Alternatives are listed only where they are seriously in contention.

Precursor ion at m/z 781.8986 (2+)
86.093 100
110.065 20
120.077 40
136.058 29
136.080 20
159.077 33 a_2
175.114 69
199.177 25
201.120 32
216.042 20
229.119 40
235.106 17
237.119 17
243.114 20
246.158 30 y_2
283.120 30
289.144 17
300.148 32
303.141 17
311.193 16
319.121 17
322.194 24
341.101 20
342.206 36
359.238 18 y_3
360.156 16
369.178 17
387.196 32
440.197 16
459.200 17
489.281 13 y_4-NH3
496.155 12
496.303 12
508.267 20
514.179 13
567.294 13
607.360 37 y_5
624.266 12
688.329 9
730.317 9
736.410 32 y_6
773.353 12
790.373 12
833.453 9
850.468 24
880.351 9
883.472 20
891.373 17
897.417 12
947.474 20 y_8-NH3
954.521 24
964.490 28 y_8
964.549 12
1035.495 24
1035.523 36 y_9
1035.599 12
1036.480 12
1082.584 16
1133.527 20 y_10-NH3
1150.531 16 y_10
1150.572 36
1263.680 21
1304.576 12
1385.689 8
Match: ADLLDANNETFLAR (99%)
Modifications: none
Molecular formula: C67H107N19O24
Calculated monoisotopic mass: 1561.7736 Da
Explained intensity: 20%

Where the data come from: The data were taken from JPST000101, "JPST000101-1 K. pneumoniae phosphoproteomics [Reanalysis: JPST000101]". Sample origin: Klebsiella pneumoniae. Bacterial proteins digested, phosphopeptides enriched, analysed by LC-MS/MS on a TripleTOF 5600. Recorded for this sample: extract: phosphopeptide enrichment. The protein sample was treated with trypsin for digestion. Mass spectrometer: TripleTOF 5600.